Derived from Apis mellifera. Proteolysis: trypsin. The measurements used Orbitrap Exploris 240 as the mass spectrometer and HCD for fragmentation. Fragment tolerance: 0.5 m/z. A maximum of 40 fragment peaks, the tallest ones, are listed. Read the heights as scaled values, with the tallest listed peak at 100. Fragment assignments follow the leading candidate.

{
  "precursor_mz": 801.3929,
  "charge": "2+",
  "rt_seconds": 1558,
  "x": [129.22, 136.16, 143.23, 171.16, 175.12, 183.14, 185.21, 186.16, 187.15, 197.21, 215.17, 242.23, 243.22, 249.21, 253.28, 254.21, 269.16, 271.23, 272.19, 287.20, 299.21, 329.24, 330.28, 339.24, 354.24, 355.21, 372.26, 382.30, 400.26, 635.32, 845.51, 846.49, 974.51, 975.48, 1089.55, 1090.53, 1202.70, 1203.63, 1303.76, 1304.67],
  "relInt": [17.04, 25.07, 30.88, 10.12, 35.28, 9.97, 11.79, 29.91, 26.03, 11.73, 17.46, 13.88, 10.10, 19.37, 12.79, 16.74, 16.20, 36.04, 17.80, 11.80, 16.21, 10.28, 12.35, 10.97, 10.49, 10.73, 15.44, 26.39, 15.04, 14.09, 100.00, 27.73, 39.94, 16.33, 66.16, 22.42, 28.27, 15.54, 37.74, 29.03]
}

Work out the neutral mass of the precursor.
The calculation (m/z − 1.00728) × 2 returns 1600.771 Da.

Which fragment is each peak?
y1 175.12 | y6 635.32 | y8 845.51 | y9 974.51 | y10 1089.55 | y11 1202.70 | y12 1303.76 | b2 129.22 | b3 186.16 | b4 299.21 | b5 400.26 | b5-H2O 382.30 | a4 271.23 | a5 372.26 | y8 iso1 846.49 | y9 iso1 975.48 | y10 iso1 1090.53 | y11 iso1 1203.63 | y12 iso1 1304.67

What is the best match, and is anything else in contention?
GAGITIDEPLSGSNDR
Estimated confidence: very high, 99%
Lower-ranked matches: nothing close

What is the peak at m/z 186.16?
m/z 186.16, ion b3, the first 3 residues (GAG), charge 1+.